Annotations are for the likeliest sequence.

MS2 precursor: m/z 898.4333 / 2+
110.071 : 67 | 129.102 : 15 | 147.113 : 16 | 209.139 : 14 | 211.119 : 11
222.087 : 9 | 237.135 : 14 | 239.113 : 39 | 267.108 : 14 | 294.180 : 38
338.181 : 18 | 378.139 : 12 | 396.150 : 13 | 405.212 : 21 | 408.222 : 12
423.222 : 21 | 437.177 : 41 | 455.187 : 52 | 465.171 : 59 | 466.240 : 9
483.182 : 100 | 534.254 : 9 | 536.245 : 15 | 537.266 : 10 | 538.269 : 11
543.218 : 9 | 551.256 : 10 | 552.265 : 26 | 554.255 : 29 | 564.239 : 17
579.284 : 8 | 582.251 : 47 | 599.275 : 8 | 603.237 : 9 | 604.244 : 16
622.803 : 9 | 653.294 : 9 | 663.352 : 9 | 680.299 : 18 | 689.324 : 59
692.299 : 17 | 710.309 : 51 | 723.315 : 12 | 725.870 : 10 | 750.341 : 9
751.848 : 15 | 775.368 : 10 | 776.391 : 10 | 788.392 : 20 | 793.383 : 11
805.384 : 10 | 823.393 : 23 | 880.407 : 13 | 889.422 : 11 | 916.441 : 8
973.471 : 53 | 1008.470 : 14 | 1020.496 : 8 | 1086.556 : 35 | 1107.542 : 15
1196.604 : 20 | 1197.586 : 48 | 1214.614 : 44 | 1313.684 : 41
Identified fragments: 147.113 [y1 +K] | 294.180 [y2 +F] | 423.222 [y3 +E] | 552.265 [y4 +E] | 689.324 [y5 +H] | 788.392 [y6 +V] | 973.471 [y8 +GQ] | 1086.556 [y9 +I] | 1214.614 [y10 +Q] | 1313.684 [y11 +V] | 725.870 [y12++ +H] | 776.391 [y13++ +T] | 483.182 [b4] | 582.251 [b5 +V] | 710.309 [b6 +Q] | 823.393 [b7 +I] | 880.407 [b8 +G] | 1008.470 [b9 +Q] | 1107.542 [b10 +V] | 622.803 [b11++ +H] | 751.848 [b13++ +EE] | 129.102 [y1-H2O] | 405.212 [y3-H2O] | 534.254 [y4-H2O] | 1196.604 [y10-H2O] | 1197.586 [y10-NH3] | 465.171 [b4-H2O] | 564.239 [b5-H2O] | 692.299 [b6-H2O] | 805.384 [b7-H2O] | 455.187 [a4] | 554.255 [a5] | 889.422 [precursor-H2O++] | 209.139 [int. HV-CO] | 211.119 [int. TH-CO] | 237.135 [int. HV] | 239.113 [int. TH] | 267.108 [int. HE] | 338.181 [int. THV] | 378.139 [int. HEE-H2O] | 396.150 [int. HEE] | 466.240 [int. THVQ] | 543.218 [int. HEEF] | 110.071 [immonium H]
Peptide matches:
1. EDTHVQIGQVHEEFK (99%)
Elemental formula: C78H118N22O27 | Precursor mass error: -0.9 ppm | Explained intensity: 83% | Protein: F-BAR domain only protein 1 (FCHO1, O14526) | Organism: Homo sapiens | Precursor neutral mass: 1794.852 Da | Order taken from the database: E1-D2

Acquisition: Species: Homo sapiens. Conditions of this sample: clinical group: histologically normal; time: adult; material: B cells; extract: basic reversed-phase peptide fractionation; method: basic reversed-phase fractionation, LTQ Orbitrap Elite; fraction: 22. Peptide fragmentation: HCD.